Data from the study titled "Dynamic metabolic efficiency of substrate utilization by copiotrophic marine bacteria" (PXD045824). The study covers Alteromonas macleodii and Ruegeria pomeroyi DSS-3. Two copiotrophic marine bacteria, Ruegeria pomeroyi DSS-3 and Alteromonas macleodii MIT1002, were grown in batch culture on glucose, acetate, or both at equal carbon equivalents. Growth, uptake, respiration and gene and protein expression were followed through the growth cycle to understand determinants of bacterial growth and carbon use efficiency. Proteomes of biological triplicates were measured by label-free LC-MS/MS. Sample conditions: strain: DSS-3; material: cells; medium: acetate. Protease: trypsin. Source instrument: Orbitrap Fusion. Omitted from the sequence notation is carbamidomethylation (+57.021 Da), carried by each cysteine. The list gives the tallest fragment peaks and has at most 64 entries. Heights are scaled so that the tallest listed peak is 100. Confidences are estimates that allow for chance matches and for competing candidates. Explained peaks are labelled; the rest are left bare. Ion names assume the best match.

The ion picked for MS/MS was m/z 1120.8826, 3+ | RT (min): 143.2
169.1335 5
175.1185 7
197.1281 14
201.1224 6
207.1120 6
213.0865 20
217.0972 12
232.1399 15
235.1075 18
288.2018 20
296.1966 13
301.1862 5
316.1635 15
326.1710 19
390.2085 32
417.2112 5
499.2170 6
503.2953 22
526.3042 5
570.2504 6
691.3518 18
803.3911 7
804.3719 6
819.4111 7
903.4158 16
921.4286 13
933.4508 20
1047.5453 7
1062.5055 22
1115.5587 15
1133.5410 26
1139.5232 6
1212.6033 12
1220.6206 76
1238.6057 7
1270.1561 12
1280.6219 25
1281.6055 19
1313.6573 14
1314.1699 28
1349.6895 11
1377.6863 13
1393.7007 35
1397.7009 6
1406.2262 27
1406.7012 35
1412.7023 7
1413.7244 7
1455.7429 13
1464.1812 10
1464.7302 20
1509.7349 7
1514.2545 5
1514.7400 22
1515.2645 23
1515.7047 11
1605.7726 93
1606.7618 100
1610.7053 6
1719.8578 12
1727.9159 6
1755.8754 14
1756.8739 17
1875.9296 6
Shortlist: none found
Precursor neutral mass: 3359.626 Da